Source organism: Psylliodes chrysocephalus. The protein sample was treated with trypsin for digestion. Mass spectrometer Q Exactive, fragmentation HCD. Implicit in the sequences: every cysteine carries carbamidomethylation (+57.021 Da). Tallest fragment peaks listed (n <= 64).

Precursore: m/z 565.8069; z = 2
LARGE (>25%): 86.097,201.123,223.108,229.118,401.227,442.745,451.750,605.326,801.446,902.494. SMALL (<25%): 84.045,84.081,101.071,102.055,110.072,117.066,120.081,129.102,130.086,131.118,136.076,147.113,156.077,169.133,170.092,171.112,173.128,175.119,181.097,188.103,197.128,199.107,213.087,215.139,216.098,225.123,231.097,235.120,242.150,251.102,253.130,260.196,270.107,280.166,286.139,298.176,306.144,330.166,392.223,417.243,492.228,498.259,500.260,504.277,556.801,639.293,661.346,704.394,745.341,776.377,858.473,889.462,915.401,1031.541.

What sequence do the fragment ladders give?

Precursor record: m/z 565.8069 | charge 2+ | neutral mass 1129.599 Da.

y-ion ladder, read starting at the C-terminus, from H2O plus a proton (19.018):
y1 175.119: +156.101 = R
y3 417.243: +242.124 = a gap that may be E + L/I, or K + N (this step gives no order)
y4 504.277: +87.034 = S
y5 605.326: +101.049 = T
y6 704.394: +99.068 = V
y7 801.446: +97.052 = P
y8 902.494: +101.048 = T
y9 1031.541: +129.047 = E
Remainder from the last y ion to MH+: 99.07 = V

Reading from the N-terminal end, the b series starts at a proton (1.007):
b2 229.118: +228.111 = a gap that may be D + L/I, or E + V, or M + P (this step gives no order)
b3 330.166: +101.048 = T

Together the steps give VETPVTS(242.124 Da)R, with each open stretch written as its mass.

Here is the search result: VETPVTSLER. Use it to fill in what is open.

242.124: LE, 242.127 by calculation
Peptide mass: 1129.598 Da (calculated).

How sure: 0.99
Identified fragments: 84.045 [immonium E-18], 86.097 [immonium L/I], 102.055 [immonium E], 169.133 [int. PV-28], 171.112 [int. TP-28], 175.119 [y1], 181.097 [int. TP-18], 197.128 [int. PV], 199.107 [int. TP], 201.123 [a2], 213.087 [int. ET-18], 229.118 [b2], 231.097 [int. ET], 280.166 [int. TPV-18], 298.176 [int. TPV], 330.166 [b3], 392.223 [y7-18(2+)], 401.227 [y7(2+)], 417.243 [y3], 442.745 [y8-18(2+)], 451.750 [y8(2+)], 504.277 [y4], 556.801 [precursor-18(2+)], 605.326 [y5], 704.394 [y6], 801.446 [y7], 902.494 [y8], 1031.541 [y9]